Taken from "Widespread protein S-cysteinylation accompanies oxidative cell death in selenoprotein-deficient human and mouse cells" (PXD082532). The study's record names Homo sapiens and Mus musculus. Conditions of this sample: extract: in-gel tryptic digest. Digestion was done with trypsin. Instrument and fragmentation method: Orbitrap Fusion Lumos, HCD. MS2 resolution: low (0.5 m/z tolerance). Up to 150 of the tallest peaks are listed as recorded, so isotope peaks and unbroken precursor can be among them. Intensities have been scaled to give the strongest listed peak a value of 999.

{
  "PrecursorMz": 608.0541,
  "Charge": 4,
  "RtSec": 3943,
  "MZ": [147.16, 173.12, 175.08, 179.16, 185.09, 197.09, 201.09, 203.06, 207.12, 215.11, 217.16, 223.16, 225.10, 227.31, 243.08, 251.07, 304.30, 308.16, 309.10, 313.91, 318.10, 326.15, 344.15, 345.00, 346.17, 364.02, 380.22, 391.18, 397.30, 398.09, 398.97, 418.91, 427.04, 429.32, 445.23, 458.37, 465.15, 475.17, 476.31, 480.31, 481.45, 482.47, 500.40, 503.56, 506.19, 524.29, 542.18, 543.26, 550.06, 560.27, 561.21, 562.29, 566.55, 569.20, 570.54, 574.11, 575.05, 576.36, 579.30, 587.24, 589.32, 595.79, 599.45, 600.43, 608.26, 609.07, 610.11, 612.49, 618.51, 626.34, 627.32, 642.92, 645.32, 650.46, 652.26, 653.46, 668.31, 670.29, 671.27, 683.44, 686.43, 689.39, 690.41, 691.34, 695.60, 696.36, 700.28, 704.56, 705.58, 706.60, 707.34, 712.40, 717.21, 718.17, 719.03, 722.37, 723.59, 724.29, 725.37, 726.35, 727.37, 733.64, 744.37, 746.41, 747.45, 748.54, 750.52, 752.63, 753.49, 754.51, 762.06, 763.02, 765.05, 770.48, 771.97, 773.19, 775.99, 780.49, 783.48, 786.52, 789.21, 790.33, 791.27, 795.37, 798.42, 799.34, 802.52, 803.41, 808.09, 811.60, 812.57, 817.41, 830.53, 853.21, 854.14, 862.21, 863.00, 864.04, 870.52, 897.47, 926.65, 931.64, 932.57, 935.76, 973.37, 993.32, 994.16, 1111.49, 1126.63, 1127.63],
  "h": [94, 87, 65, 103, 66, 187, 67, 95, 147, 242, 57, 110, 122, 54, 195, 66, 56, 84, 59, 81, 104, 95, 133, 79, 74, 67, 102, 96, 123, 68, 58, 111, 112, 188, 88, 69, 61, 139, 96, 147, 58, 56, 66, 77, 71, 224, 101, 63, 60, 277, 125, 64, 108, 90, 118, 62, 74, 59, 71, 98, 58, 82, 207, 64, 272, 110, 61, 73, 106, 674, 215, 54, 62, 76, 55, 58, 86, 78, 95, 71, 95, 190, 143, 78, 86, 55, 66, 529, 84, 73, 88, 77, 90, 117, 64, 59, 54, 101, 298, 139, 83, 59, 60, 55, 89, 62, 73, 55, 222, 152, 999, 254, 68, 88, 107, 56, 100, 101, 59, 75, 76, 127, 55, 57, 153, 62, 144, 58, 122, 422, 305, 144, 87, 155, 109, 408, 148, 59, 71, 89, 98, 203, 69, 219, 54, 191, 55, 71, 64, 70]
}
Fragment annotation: 147.16 (y1); 397.30 (y3); 569.20 (y5); 626.34 (y6); 725.37 (y7); 704.56 (y13^2); 762.06 (y14^2); 811.60 (y15^2); 862.21 (y16^2); 935.76 (y17^2); 243.08 (b2); 344.15 (b3); 445.23 (b4); 560.27 (b5); 380.22 (y3-17); 225.10 (b2-18); 326.15 (b3-18); 542.18 (b5-18); 790.33 (b7-18); 215.11 (a2); 707.34 (b6 or y7-18); 561.21 (b5+i); 627.32 (y6+i); 726.35 (y7+i); 791.27 (b7-18+i)
Best candidate: [+42.0106]-EATTDFTVDSRPLTQVGGDHIK
Est. probability: 80%